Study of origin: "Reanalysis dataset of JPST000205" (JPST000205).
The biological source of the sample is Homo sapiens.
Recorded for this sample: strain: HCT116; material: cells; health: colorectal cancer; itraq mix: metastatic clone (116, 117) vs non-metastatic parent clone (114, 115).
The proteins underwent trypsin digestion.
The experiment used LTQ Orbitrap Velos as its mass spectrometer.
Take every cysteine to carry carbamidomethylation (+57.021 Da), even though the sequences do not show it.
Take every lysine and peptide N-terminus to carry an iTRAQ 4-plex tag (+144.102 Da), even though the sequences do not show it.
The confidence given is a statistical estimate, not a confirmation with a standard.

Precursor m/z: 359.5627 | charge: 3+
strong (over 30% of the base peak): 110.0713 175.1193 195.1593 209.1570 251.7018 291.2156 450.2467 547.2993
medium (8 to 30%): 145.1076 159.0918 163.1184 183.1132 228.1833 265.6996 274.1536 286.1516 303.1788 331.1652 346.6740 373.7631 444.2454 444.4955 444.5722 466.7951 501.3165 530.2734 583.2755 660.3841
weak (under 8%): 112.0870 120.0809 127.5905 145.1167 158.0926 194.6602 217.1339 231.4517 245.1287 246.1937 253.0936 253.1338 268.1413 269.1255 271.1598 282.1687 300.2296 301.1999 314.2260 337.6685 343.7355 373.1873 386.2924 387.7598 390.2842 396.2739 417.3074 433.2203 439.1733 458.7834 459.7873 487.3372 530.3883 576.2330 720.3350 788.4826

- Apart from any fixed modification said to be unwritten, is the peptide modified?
  No, there is none to report.

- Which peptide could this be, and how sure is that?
  KLSEVGR
Confidence in the match: highly likely

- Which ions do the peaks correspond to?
  - 112.09: imm(R-NH3)
- 145.11: cleaved tag
- 158.09: y1-NH3
- 175.12: y1
- 209.16: b1++
- 265.70: b2++
- 274.15: y5++
- 417.31: b1
- 530.27: y5-NH3
- 530.39: b2
- 547.30: y5
- 660.38: y6

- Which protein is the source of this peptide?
  Outer dynein arm-docking complex subunit 4 (ODAD4, Q96NG3), residues 637 to 643.

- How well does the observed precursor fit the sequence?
  Theory gives m/z 359.5604; the error is then +6.4 ppm.